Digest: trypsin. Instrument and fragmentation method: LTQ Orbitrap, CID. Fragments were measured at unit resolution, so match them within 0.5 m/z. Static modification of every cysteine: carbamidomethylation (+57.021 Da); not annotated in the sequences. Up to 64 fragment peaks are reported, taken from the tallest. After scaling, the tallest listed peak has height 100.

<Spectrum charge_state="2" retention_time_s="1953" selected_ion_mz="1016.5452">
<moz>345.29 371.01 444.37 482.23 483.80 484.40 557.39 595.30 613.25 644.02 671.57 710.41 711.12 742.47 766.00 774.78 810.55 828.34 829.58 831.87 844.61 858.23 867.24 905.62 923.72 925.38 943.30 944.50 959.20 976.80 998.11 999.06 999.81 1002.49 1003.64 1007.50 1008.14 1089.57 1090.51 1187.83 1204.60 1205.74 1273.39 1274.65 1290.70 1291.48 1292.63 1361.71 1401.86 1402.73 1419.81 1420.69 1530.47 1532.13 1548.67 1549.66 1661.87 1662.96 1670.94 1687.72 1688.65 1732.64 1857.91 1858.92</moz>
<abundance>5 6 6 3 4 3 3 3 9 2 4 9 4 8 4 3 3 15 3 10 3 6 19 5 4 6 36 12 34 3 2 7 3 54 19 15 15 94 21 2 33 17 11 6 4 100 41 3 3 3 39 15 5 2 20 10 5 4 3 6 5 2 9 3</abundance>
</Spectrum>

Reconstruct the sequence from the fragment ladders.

Precursor record: m/z 1016.5452 | charge 2+ | neutral mass 2031.076 Da.

Starting from water plus a proton (19.018), the y series reads from the C-terminus:
y? 345.29: +326.27 = possibly Y + Y
y? 444.37: +99.08 = V
y? 557.39: +113.02 = L/I
y? 742.47: +185.08 = a gap (could be A + N, or G + K/Q, in either order)
y? 905.62: +163.15 = Y
y? 1002.49: +96.87 = P
y? 1089.57: +87.08 = S
y? 1204.60: +115.03 = D
y? 1291.48: +86.88 = S
y? 1419.81: +128.33 = K/Q
y? 1548.67: +128.86 = E
y? 1661.87: +113.20 = L/I
What is left from the last y ion to MH+: 370.21 = an unresolved gap

b ladder (N-terminus first), start = proton (1.007):
b? 371.01: +370.00 = an unresolved gap
b? 484.40: +113.39 = L/I
b? 613.25: +128.85 = E
b? 828.34: +215.09 = a gap (could be K/Q + S, or N + T, in either order)
b? 943.30: +114.96 = D
b? 1290.70: +347.40 = an unresolved gap
b? 1361.71: +71.01 = A
b? 1687.72: +326.01 = possibly Y + Y
b? 1857.91: +170.19 = a gap (could be A + V, or G + L/I, in either order)
Last b ion to whole peptide (MH+, less water): 156.16 = R

The complement of y 557.39 lies 113.99 from b 1361.71: N

Sequence with mass gaps: [gap 370.00]LE(K/Q)SDSPYANLV[gap 170.19]R. I and L are not distinguished.

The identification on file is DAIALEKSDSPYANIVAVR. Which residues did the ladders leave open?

Gap 370.00 -> DAIA (370.185)
Gap 170.19 -> AV (170.106)
The whole peptide comes to 2031.064 Da, against 2031.076 measured.

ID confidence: 99%
Peaks accounted for:
  345.29 y3
  371.01 b4
  444.37 y4
  484.40 b5
  557.39 y5
  595.30 b6-H2O
  613.25 b6
  710.41 y13(2+)
  742.47 y7
  774.78 y14(2+)
  828.34 b8
  831.87 y15(2+)
  867.24 y16(2+)
  905.62 y8
  925.38 b9-H2O
  943.30 b9
  944.50 b9 13C
  959.20 y18(2+)
  1002.49 y9
  1003.64 y9 13C
  1007.50 precursor-H2O(2+)
  1089.57 y10
  1090.51 y10 13C
  1204.60 y11
  1205.74 y11 13C
  1273.39 b12-NH3
  1274.65 y12-NH3
  1290.70 b12
  1291.48 y12
  1292.63 y12 13C
  1361.71 b13
  1402.73 y13-NH3
  1419.81 y13
  1420.69 y13 13C
  1548.67 y14
  1549.66 y14 13C
  1661.87 y15
  1662.96 y15 13C
  1687.72 b16
  1688.65 b16 13C
  1857.91 b18
  1858.92 b18 13C